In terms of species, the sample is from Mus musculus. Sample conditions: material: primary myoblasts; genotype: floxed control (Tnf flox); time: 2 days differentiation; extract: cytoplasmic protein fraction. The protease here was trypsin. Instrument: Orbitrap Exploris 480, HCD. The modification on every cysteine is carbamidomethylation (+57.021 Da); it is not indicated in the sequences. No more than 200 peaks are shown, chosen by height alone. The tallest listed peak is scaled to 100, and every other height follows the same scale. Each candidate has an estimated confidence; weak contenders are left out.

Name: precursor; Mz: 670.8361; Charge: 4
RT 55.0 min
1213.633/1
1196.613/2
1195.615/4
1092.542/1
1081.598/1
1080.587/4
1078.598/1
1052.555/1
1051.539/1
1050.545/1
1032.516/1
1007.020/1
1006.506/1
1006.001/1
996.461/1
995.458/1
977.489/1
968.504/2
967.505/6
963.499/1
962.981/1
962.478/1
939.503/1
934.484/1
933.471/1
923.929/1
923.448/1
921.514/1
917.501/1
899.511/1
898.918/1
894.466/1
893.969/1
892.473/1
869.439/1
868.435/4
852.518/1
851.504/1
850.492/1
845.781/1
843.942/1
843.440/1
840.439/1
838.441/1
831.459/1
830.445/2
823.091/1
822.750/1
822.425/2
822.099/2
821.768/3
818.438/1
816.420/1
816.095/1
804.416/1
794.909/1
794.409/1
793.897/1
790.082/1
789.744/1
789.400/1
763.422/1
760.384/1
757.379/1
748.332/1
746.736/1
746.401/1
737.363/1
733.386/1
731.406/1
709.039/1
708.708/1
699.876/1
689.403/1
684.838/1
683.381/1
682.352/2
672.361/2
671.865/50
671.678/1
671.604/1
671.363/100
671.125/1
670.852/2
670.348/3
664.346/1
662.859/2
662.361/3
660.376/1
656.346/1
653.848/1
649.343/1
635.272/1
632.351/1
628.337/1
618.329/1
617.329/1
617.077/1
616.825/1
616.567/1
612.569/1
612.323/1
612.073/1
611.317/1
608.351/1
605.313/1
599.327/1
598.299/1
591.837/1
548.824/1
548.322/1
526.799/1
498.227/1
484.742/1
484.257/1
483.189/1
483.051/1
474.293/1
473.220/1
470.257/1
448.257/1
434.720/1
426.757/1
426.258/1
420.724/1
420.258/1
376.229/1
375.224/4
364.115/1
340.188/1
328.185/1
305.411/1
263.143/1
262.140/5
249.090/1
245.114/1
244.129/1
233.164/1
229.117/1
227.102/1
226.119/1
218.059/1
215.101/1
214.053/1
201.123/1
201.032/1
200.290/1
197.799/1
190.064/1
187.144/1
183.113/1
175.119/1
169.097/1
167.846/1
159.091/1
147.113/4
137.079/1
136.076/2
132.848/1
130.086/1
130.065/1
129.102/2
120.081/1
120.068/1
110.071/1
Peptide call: GCPEIISHTVGMSESPVGPKPTMLR (90%)
Mods: only the fixed ones; Theoretical neutral mass: 2679.3183 Da; Matched intensity: 6%; Protein: Tensin-3 (Tns3, Q5SSZ5); Position in protein: 880-904; Precursor neutral mass: 2679.315 Da
Annotated peaks:
- y1, 175.12
- y8, 899.51
- y10^2, 548.32
- y11^2, 591.84
- y12^2, 656.35
- y13^2, 699.88
- y15^2, 793.90
- y16^2, 843.44
- y17^2, 893.97
- y18^2, 962.48
- y19^2, 1006.00
- y20^3, 708.71
- y21^3, 746.40
- y22^3, 789.40
- y23^3, 821.77
- b2, 218.06
- b9, 995.46
- b9^2, 498.23
- b20^2, 1032.52
- y5-H2O, 599.33
- y10-NH3, 1078.60
- a2, 190.06
- immonium H, 110.07
- y10^2 13C, 548.82
- y20^3 13C, 709.04
- y21^3 13C, 746.74
- y23^3 13C, 822.10
- y16^2 13C, 843.94
- y18^2 13C, 962.98
- b9 13C, 996.46
- y19^2 13C, 1006.51